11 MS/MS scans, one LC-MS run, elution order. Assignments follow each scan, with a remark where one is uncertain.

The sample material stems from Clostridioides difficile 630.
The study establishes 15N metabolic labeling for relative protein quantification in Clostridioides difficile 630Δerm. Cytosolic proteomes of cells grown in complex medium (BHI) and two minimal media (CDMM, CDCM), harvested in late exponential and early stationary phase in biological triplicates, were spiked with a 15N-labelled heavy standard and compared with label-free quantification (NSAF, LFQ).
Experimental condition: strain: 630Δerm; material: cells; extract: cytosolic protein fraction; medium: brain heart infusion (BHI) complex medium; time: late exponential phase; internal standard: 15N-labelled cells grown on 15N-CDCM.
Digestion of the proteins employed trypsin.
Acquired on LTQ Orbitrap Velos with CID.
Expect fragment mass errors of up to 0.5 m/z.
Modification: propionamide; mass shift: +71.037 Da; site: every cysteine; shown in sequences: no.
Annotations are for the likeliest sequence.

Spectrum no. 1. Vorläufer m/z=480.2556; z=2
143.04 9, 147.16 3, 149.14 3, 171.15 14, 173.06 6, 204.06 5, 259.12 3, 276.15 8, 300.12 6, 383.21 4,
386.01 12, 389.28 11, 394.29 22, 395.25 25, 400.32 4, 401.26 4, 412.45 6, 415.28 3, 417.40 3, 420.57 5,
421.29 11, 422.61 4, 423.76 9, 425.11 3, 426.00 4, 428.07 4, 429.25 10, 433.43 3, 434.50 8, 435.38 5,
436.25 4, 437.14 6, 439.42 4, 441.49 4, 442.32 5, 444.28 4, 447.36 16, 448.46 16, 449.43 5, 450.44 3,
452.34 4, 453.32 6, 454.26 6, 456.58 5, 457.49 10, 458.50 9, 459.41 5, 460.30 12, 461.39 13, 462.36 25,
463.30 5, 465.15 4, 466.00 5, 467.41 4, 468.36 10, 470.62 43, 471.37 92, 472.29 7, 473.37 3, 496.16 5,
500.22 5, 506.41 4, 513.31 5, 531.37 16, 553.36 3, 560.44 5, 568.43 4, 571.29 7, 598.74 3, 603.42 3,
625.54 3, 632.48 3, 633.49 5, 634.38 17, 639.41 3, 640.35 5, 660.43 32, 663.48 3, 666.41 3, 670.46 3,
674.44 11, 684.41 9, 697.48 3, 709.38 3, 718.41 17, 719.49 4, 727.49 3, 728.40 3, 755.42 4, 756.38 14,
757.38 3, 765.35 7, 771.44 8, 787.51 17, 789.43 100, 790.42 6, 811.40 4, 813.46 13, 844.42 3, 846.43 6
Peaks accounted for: y1 +K at 147.16 | y2 +E at 276.15 | y3 +I at 389.28 | y4 +A at 460.30 | y5 +A at 531.37 | y6 +E at 660.43 | y7 +E at 789.43 | y7²⁺ at 395.25 | b2 +GI at 171.15 | b3 +E at 300.12 | b4 +E at 429.25 | b5 +A at 500.22 | b6 +A at 571.29 | b7 +I at 684.41 | b8 +E at 813.46 | y4-H2O at 442.32 | y5-H2O at 513.31 | y7-H2O at 771.44 | b6-H2O at 553.36 | b7-H2O at 666.41 | a2 at 143.04 | prec-H2O²⁺ at 471.37 | y7 M+1 at 790.42
Possible peptides:
#1 GIEEAAIEK (near certain, 99%)

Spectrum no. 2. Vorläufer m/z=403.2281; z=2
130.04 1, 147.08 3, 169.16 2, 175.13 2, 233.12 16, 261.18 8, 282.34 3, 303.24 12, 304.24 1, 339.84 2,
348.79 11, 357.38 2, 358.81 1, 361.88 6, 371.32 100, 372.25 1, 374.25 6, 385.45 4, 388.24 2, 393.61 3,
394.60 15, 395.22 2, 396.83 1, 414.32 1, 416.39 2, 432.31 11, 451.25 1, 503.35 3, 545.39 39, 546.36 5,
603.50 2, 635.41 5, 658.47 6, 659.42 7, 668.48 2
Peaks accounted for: y1 +K at 147.08 | y3 +GV at 303.24 | y4 +E at 432.31 | y5 +L at 545.39 | y6 +L at 658.47 | b2 +M[Oxidation]L at 261.18 | b3 +L at 374.25 | b4 +E at 503.35 | b6 +GV at 659.42 | a2 at 233.12 | prec-H2O²⁺ at 394.60 | y5 M+1 at 546.36
Possible peptides:
#1 M[Oxidation]LLEGVK (near certain, 99%)

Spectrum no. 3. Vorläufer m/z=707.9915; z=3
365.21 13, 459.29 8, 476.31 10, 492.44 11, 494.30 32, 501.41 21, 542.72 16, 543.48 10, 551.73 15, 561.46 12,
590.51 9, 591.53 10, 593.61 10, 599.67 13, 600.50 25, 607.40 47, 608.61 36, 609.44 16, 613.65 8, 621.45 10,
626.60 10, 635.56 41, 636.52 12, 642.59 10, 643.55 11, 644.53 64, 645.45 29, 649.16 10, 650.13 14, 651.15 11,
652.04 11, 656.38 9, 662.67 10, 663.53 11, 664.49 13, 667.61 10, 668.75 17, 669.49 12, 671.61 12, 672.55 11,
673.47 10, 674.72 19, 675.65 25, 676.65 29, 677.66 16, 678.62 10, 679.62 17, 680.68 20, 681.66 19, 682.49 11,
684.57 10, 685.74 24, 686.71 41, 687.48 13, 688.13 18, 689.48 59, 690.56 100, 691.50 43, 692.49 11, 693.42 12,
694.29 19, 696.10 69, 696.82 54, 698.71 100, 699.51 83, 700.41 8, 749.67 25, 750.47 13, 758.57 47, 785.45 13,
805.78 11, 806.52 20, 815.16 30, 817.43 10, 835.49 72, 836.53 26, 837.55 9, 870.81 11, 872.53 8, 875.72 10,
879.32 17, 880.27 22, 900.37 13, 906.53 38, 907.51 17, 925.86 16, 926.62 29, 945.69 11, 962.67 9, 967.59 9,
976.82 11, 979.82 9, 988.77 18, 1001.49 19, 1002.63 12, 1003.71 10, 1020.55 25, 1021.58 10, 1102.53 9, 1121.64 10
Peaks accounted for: y3 +MSK at 365.21 | y4 +E at 494.30 | y5 +I at 607.40 | y7 +EV at 835.49 | y8 +A at 906.53 | y9 +N at 1020.55 | y10 +T at 1121.64 | y10²⁺ at 561.46 | y12²⁺ +SE at 669.49 | y17²⁺ at 962.67 | b6 at 656.38 | b7 +E at 785.45 | b8 +S at 872.53 | b9 +E at 1001.49 | b9²⁺ at 501.41 | b10 +T at 1102.53 | b12²⁺ +NA at 644.53 | b14²⁺ +EV at 758.57 | b15²⁺ +I at 815.16 | y4-H2O at 476.31 | y7-H2O at 817.43 | y7 M+1 at 836.53 | y8 M+1 at 907.51 | b9 M+1 at 1002.63 | y9 M+1 at 1021.58
Possible peptides:
#1 TPGREDESETNAEVIEMSK (near certain, 99%)

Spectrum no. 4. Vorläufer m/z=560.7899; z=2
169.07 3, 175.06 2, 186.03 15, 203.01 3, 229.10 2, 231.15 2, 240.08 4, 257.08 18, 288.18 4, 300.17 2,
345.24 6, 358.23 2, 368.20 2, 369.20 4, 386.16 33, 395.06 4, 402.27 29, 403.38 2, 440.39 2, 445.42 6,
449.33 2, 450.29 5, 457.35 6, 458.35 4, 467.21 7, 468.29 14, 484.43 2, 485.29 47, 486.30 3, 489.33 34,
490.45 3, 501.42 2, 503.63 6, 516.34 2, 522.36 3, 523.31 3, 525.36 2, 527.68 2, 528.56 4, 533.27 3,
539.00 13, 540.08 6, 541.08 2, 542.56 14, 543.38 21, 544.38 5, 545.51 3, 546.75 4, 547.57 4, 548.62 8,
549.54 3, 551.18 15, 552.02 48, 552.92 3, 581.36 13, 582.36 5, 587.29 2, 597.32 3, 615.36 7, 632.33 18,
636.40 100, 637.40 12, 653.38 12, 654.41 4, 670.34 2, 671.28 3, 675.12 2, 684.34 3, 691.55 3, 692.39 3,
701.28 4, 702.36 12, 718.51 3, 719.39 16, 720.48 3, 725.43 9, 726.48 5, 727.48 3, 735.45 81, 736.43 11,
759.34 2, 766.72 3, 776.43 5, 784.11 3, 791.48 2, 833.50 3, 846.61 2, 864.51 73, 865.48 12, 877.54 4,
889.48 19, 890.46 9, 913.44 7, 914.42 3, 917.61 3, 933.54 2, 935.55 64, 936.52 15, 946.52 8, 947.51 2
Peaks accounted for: y1 +R at 175.06 | y2 +I at 288.18 | y3 +G at 345.24 | y4 +G at 402.27 | y5 +S at 489.33 | y6 +F at 636.40 | y7 +V at 735.45 | y8 +E at 864.51 | y9 +A at 935.55 | b2 +NA at 186.03 | b3 +A at 257.08 | b4 +E at 386.16 | b5 +V at 485.29 | b6 +F at 632.33 | b7 +S at 719.39 | b8 +G at 776.43 | b9 +G at 833.50 | b10 +I at 946.52 | y9-H2O at 917.61 | b2-NH3 at 169.07 | b3-NH3 at 240.08 | b4-H2O at 368.20 | b4-NH3 at 369.20 | b6-NH3 at 615.36 | b7-NH3 at 702.36 | b8-NH3 at 759.34 | a3 at 229.10 | a4 at 358.23 | b5-NH3 or y9²⁺ at 468.29 | prec-H2O²⁺ at 552.02 | y4 M+1 at 403.38 | b5 M+1 at 486.30 | y5 M+1 at 490.45 | y6 M+1 at 637.40 | b7 M+1 at 720.48 | y7 M+1 at 736.43 | y8 M+1 at 865.48 | y9 M+1 at 936.52 | b10 M+1 at 947.51
Possible peptides:
#1 NAAEVFSGGIR (near certain, 99%)

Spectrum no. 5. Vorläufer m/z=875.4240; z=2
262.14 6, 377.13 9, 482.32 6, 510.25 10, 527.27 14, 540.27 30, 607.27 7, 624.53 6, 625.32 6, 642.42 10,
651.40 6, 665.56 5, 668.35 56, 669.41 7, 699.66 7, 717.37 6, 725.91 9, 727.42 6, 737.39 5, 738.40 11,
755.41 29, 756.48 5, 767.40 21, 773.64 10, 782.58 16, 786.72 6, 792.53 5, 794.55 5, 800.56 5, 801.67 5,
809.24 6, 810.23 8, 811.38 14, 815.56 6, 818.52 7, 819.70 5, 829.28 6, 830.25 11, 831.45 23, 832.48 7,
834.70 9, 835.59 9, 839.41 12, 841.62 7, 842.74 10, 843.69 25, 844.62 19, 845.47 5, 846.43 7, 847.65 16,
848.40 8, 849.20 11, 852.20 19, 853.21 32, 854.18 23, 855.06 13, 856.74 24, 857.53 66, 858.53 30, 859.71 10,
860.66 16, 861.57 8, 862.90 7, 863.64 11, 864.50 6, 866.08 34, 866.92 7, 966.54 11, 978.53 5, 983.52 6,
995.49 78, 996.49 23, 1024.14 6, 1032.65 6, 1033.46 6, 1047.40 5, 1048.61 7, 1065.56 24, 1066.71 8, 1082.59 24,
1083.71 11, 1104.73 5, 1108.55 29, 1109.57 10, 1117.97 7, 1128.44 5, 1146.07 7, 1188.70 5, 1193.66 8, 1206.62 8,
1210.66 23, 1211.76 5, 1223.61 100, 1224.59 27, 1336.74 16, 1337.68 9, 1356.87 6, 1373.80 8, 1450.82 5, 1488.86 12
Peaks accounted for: y2 +SR at 262.14 | y3 +D at 377.13 | y4 +Y at 540.27 | y5 +Q at 668.35 | y6 +V at 767.40 | y8 +NN at 995.49 | y9 +I at 1108.55 | y10 +D at 1223.61 | y11 +I at 1336.74 | y12 +N at 1450.82 | y12²⁺ at 725.91 | y13²⁺ +L at 782.58 | b5 at 527.27 | b6 +D at 642.42 | b7 +I at 755.41 | b9 +NN at 983.52 | b10 +V at 1082.59 | b11 +Q at 1210.66 | b12 +Y at 1373.80 | b13 +D at 1488.86 | y5-NH3 at 651.40 | y8-NH3 at 978.53 | b5-NH3 at 510.25 | b7-H2O at 737.39 | b7-NH3 at 738.40 | b9-NH3 at 966.54 | b10-NH3 at 1065.56 | b11-NH3 at 1193.66 | a7 at 727.42 | prec-H2O²⁺ at 866.08 | y5 M+1 at 669.41 | b7 M+1 at 756.48 | y8 M+1 at 996.49 | b10-NH3 M+1 at 1066.71 | b10 M+1 at 1083.71 | y9 M+1 at 1109.57 | b11 M+1 at 1211.76 | y10 M+1 at 1224.59 | y11 M+1 at 1337.68
Possible peptides:
#1 GELNIDINNVQYDSR (near certain, 99%)

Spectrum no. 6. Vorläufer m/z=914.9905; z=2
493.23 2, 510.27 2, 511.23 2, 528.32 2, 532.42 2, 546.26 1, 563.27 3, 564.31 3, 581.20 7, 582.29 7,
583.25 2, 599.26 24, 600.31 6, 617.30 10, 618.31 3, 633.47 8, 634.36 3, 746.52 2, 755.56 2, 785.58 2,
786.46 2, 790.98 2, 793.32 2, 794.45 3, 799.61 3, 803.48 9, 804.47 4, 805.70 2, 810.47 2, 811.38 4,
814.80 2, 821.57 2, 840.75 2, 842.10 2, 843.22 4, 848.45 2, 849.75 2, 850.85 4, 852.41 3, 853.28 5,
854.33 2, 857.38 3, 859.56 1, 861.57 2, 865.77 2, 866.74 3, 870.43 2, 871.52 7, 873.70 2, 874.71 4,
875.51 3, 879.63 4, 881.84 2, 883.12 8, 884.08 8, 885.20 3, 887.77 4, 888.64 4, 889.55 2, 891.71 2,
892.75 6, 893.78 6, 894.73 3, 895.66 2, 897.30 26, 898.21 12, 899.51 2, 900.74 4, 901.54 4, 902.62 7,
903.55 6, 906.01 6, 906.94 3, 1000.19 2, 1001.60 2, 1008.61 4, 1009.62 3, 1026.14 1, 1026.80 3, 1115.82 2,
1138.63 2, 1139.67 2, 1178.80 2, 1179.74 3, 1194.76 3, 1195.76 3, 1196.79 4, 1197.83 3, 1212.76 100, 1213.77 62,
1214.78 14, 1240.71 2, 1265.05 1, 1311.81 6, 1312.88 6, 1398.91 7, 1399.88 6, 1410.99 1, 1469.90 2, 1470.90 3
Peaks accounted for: y5 at 532.42 | y6 +T at 633.47 | y7 +L at 746.52 | y8 +G at 803.48 | y9 +V at 902.62 | y10 +V at 1001.60 | y12 +PN at 1212.76 | y13 +V at 1311.81 | y14 +S at 1398.91 | b7 at 617.30 | b13 at 1196.79 | y8-NH3 at 786.46 | y12-H2O at 1194.76 | b7-H2O at 599.26 | b9-NH3 at 811.38 | b11-H2O at 1008.61 | b13-NH3 at 1179.74 | b7 M+1 at 618.31 | y6 M+1 at 634.36 | y8 M+1 at 804.47 | b13 M+1 at 1197.83 | y12 M+1 at 1213.77 | y13 M+1 at 1312.88 | y14 M+1 at 1399.88
Possible peptides:
#1 GSSQASVPNVVGLTLSNAK (near certain, 99%)

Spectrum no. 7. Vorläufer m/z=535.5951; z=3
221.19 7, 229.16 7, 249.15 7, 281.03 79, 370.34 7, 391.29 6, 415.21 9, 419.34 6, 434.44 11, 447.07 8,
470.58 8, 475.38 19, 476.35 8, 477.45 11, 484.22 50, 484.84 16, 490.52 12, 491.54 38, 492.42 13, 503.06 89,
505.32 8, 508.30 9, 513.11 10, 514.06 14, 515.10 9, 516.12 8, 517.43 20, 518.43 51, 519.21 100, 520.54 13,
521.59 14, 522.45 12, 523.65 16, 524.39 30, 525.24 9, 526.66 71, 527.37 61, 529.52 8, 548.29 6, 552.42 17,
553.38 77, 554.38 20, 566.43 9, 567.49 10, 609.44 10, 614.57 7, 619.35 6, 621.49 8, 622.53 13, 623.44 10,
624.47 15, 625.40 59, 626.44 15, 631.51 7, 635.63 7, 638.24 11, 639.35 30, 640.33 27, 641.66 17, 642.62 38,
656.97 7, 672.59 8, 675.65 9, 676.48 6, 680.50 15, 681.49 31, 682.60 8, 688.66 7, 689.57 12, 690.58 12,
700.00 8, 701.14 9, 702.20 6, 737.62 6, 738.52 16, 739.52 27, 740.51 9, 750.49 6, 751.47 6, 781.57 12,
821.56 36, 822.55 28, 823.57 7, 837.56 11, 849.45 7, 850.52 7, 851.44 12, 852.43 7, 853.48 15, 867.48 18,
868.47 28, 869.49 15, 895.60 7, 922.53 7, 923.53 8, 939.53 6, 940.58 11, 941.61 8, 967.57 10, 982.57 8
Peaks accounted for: y8²⁺ at 490.52 | b8 at 867.48 | b8²⁺ at 434.44 | b10²⁺ +AV at 519.21 | y6 or y13-H2O²⁺ at 738.52
Possible peptides:
#1 [Gln->pyro-Glu]-QGVTEQLKAVDM[Oxidation]MR (long shot, 30%)
#2 [Gln->pyro-Glu]-QGVTEQLKAVDMM[Oxidation]R (long shot, 25%)

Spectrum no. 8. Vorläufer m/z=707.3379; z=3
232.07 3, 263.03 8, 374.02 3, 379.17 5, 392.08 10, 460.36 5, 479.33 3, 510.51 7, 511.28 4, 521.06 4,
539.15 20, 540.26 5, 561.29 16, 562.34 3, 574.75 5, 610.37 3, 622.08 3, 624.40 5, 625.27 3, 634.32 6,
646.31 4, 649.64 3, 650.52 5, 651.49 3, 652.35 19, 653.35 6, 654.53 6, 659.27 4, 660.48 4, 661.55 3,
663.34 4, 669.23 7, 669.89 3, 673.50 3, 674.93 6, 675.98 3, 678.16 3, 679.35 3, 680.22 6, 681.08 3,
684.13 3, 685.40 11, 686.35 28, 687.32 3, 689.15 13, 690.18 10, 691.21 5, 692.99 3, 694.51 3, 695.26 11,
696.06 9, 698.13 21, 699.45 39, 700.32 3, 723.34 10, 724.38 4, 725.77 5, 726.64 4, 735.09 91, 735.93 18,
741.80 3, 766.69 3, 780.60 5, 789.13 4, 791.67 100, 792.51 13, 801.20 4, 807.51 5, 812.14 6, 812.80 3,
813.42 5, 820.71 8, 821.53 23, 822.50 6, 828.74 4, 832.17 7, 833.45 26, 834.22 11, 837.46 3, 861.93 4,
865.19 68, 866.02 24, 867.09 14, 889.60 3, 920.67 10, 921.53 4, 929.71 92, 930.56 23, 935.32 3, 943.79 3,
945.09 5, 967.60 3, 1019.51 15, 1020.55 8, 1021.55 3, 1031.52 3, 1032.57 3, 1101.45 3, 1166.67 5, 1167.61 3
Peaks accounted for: y2 +GR at 232.07 | y5 +TID at 561.29 | y7 +FV at 807.51 | y9 +PD at 1019.51 | y12²⁺ +YSK at 699.45 | y13²⁺ +A at 735.09 | y14²⁺ +I at 791.67 | y15²⁺ +F at 865.19 | y16²⁺ +E at 929.71 | b2 +DM[Oxidation] at 263.03 | b3 +E at 392.08 | b4 +F at 539.15 | b5 +I at 652.35 | b6 +A at 723.34 | b9 +YSK at 1101.45 | y16-H2O²⁺ at 920.67 | a6 at 695.26 | b4 M+1 at 540.26 | y5 M+1 at 562.34 | b5 M+1 at 653.35 | b6 M+1 at 724.38 | y9 M+1 at 1020.55
Possible peptides:
#1 DM[Oxidation]EFIAYSKPDFVTIDGR (near certain, 99%)

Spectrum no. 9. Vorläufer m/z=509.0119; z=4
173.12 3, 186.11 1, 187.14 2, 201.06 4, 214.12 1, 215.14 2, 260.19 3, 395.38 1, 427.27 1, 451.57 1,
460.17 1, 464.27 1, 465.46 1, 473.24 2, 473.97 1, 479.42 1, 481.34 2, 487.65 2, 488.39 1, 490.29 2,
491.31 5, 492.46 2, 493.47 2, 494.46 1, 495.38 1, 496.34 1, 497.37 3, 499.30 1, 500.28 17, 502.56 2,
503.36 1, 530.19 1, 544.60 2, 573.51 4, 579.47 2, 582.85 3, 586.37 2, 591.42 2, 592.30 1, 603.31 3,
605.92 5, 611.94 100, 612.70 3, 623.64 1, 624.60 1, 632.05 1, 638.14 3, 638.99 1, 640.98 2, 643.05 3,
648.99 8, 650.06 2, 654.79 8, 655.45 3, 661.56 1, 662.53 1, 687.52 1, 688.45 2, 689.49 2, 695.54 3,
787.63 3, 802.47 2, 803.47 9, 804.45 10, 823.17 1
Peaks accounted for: y10²⁺ at 573.51 | y11²⁺ +E at 638.14 | y12²⁺ +D at 695.54 | y16³⁺ at 611.94 | b2 +AE at 201.06 | b14²⁺ at 787.63 | a2 at 173.12
Possible peptides:
#1 AESDKIDESLLKEDAEIK (near certain, 99%)

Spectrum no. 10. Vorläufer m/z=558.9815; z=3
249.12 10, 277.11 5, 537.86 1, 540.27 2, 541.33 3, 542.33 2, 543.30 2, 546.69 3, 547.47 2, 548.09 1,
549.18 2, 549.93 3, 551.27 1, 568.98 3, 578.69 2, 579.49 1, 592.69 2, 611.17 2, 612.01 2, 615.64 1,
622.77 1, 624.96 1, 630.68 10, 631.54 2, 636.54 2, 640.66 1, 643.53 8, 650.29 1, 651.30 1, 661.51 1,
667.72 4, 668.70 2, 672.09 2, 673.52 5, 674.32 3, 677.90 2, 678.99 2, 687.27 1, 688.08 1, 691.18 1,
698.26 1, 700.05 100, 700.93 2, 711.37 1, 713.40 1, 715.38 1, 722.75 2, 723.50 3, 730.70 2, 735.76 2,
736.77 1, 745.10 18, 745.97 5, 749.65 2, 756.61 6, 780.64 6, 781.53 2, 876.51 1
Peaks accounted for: y11²⁺ at 643.53 | y12²⁺ +L at 700.05 | b2 +YI at 277.11 | a2 at 249.12
Possible peptides:
#1 YILESLVEENKLPK (very likely, 90%)

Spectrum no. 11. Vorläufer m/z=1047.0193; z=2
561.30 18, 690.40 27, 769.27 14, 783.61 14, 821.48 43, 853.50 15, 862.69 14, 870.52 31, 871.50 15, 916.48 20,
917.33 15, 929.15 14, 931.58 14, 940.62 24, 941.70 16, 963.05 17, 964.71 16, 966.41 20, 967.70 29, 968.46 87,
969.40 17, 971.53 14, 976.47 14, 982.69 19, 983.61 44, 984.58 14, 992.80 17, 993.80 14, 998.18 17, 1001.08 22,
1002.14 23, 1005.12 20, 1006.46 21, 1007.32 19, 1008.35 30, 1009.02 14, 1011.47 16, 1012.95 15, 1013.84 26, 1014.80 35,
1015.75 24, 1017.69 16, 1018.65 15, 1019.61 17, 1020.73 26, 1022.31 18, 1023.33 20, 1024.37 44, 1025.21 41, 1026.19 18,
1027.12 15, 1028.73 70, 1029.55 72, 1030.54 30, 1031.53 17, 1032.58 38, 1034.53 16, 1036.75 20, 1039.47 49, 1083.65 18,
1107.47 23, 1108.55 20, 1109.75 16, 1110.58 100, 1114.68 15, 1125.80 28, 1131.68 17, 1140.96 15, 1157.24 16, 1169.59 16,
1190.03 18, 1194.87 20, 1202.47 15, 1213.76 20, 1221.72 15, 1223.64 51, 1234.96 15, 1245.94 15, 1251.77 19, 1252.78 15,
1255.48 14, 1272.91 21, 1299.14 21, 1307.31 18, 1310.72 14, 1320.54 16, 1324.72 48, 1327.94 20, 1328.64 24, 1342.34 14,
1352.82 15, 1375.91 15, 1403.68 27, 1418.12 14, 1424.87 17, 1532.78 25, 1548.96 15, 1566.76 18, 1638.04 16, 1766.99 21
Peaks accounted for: y5 at 561.30 | y6 +E at 690.40 | y7 +M at 821.48 | y8 +F at 968.46 | y9 +A at 1039.47 | y10 +A at 1110.58 | y11 +L at 1223.64 | y12 +T at 1324.72 | y14 +NQ at 1566.76 | y16 +EA at 1766.99 | y17²⁺ +I at 940.62 | b8 at 870.52 | b9 +L at 983.61 | b13 at 1403.68 | b14 +E at 1532.78 | b8-NH3 at 853.50 | b8 M+1 at 871.50 | y8 M+1 at 969.40 | b9 M+1 at 984.58
Possible peptides:
#1 NVIEANQTLAAFMEGSLER (near certain, 99%)